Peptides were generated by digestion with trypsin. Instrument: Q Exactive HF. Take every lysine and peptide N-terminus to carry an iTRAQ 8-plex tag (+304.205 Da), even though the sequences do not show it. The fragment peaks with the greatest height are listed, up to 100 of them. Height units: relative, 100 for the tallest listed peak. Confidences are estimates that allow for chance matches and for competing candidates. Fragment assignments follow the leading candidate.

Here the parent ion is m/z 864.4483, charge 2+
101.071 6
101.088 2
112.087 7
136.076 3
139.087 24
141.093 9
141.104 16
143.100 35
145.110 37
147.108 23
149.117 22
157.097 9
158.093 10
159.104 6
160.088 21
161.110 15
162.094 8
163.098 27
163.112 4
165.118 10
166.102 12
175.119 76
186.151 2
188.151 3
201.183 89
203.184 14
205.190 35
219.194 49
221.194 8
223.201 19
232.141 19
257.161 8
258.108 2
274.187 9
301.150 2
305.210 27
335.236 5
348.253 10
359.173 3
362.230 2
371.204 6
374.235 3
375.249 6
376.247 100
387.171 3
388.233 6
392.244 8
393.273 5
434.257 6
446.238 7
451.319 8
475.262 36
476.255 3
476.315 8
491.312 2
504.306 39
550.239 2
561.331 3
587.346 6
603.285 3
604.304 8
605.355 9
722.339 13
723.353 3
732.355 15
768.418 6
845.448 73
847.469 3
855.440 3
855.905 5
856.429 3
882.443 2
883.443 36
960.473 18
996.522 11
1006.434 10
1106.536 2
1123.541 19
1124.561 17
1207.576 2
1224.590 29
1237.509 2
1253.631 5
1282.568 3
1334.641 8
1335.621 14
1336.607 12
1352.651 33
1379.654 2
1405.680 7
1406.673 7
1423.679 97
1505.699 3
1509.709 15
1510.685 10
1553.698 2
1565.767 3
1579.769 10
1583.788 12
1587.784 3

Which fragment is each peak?
imm Q 101.071, imm R-NH3 112.087, imm Y 136.076, y1-NH3 158.093, y1 175.119, y2-NH3 257.161, internal QE 258.108, y2 274.187, internal SNV 301.150, intact tag 305.210, a1 348.253, y3-NH3 371.204, b1 376.247, y3 388.233, y4 475.262, a2 476.315, b2 504.306, b3-H2O 587.346, y5 604.304, b3 605.355, y6 732.355, b4 768.418, y7 845.448, prec-H2O^2 855.440, b5 883.443, y8 960.473, b6 996.522, y9 1123.541, y10 1224.590, b8 1253.631, y11-H2O 1334.641, y11-NH3 1335.621, y11 1352.651

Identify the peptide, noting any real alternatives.
AQTYDLQESNVR
Confidence: 0.99